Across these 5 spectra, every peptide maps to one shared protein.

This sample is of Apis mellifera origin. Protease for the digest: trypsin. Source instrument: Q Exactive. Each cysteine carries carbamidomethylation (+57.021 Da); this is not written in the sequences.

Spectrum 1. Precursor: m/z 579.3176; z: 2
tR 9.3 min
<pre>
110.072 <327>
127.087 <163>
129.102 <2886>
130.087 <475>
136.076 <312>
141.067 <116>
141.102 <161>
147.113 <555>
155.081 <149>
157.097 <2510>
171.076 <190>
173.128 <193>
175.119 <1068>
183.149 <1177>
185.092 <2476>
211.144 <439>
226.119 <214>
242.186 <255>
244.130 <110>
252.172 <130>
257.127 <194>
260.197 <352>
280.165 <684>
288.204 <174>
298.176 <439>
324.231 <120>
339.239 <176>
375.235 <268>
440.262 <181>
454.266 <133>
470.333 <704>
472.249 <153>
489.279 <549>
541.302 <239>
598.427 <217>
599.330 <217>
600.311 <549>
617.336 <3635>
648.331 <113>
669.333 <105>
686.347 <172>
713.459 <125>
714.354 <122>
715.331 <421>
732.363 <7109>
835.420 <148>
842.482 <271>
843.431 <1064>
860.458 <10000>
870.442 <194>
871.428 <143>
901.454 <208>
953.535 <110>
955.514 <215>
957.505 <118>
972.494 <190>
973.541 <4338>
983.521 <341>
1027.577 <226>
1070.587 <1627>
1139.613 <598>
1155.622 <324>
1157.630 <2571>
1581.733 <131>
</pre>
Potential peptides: {"SPIKDQNSIR": "very high"}
Ion assignments: 157.10 is a2, 175.12 is y1, 183.15 is internal PI-CO, 185.09 is b2, 211.14 is internal PI, 242.19 is internal IK, 244.13 is internal KD, 280.17 is b3-H2O, 288.20 is y2, 298.18 is b3, 339.24 is internal PIK, 375.24 is y3, 454.27 is internal PIKD, 472.25 is y4-NH3, 489.28 is y4, 541.30 is b5, 599.33 is y5-H2O, 600.31 is y5-NH3, 617.34 is y5, 714.35 is y6-H2O, 715.33 is y6-NH3, 732.36 is y6, 843.43 is y7-NH3, 860.46 is y7, 955.51 is a9, 973.54 is y8, 983.52 is b9, 1070.59 is y9, 1157.63 is parent

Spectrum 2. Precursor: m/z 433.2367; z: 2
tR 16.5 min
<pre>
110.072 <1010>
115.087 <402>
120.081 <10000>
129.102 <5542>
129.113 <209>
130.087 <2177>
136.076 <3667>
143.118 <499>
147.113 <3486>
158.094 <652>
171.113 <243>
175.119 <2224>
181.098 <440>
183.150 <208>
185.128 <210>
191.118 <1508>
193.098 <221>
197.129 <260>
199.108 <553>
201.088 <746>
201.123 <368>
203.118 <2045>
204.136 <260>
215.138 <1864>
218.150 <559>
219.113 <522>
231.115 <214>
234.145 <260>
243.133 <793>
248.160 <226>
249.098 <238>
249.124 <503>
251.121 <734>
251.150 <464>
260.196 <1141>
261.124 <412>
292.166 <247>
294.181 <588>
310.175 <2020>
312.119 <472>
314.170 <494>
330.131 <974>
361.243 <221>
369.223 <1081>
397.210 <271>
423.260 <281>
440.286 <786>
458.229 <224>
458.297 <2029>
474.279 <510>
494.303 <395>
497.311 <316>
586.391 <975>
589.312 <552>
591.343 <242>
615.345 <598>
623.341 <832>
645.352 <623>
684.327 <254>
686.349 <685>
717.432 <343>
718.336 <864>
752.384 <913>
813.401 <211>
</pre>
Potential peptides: {"LEEALYK": "very high"}
Ion assignments: 129.10 is y1-H2O, 130.09 is y1-NH3, 136.08 is immonium Y, 147.11 is y1, 215.14 is a2, 243.13 is b2, 292.17 is y2-H2O, 310.18 is y2, 312.12 is internal EEA-H2O, 314.17 is internal EAL, 330.13 is internal EEA, 423.26 is y3, 494.30 is y4, 623.34 is y5, 752.38 is y6

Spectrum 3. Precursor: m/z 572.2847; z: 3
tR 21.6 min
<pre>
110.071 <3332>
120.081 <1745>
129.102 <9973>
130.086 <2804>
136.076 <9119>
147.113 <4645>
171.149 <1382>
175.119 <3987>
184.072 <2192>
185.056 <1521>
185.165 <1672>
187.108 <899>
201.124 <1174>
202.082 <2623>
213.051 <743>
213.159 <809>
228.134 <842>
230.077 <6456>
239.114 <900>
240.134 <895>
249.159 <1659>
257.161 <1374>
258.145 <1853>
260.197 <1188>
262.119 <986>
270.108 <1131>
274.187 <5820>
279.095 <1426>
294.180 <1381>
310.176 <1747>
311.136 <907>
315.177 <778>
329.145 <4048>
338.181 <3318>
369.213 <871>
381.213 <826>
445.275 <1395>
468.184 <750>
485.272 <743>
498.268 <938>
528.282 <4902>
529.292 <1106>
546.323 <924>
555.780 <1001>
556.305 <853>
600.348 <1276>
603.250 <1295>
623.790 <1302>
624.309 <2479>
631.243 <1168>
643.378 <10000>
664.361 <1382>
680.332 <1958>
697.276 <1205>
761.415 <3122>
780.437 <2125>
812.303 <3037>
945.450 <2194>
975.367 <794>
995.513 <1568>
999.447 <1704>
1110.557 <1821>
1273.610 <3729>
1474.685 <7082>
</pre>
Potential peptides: {"NDVIYDSQHPTGLQK": "very high"}
Ion assignments: 110.07 is immonium H, 129.10 is y1-H2O, 130.09 is y1-NH3, 136.08 is immonium Y, 147.11 is y1, 185.17 is internal VI-CO, 202.08 is a2, 213.05 is b2-NH3, 213.16 is internal VI, 230.08 is b2, 257.16 is y2-H2O, 258.15 is y2-NH3, 279.10 is internal YD, 311.14 is b3-H2O, 329.15 is b3, 369.21 is internal PTGL, 445.28 is y4, 468.18 is internal DSQH, 498.27 is y9^2+, 529.29 is y5-NH3, 546.32 is y5, 555.78 is y10^2+, 643.38 is y6, 780.44 is y7, 1110.56 is y10, 1273.61 is y11

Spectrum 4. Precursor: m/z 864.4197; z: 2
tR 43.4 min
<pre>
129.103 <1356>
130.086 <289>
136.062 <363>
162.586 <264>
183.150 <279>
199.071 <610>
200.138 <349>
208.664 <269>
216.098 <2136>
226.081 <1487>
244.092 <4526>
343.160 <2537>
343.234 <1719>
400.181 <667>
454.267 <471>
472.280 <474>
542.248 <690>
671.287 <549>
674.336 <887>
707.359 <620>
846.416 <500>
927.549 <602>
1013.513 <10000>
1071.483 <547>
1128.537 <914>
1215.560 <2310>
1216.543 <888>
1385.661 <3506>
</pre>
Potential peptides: {"NEVGLSDPLESDEPVK": "very high"}
Ion assignments: 129.10 is y1-H2O, 130.09 is y1-NH3, 216.10 is a2, 226.08 is b2-H2O, 244.09 is b2, 343.16 is b3, 343.23 is y3, 400.18 is b4, 454.27 is y4-H2O, 472.28 is y4, 542.25 is internal PLESD, 671.29 is internal PLESDE, 674.34 is y6, 1013.51 is y9, 1128.54 is y10, 1215.56 is y11, 1385.66 is y13

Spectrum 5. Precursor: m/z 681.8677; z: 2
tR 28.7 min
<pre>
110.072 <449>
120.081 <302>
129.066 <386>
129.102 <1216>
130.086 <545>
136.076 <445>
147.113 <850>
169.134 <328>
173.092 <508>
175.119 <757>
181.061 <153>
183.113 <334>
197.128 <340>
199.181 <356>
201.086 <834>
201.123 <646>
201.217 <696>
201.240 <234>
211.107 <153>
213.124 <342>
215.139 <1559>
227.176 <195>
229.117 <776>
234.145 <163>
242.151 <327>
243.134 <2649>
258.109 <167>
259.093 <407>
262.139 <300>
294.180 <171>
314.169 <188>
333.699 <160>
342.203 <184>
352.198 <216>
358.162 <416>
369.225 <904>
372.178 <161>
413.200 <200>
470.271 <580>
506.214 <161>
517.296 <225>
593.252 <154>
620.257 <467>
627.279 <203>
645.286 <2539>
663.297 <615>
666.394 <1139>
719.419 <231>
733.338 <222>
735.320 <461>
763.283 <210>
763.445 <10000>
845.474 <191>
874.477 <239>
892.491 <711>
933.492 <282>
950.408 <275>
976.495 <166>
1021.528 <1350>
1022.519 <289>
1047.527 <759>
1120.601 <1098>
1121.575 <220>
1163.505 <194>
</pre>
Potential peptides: {"LEVEEPPVTPPR": "very high"}
Ion assignments: 169.13 is internal PV-CO, 175.12 is y1, 183.11 is internal VT-H2O, 197.13 is internal PV, 201.12 is internal VT, 211.11 is internal EV-H2O, 215.14 is a2, 229.12 is internal EV, 243.13 is b2, 259.09 is internal EE, 294.18 is internal PPV, 333.70 is y6^2+, 342.20 is b3, 352.20 is y3-NH3, 358.16 is internal EVE, 369.23 is y3, 470.27 is y4, 666.39 is y6, 763.45 is y7, 874.48 is y8-H2O, 892.49 is y8, 976.50 is b9-H2O, 1021.53 is y9, 1120.60 is y10

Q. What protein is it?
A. Titin (LOC551259, A0A7M7ML53).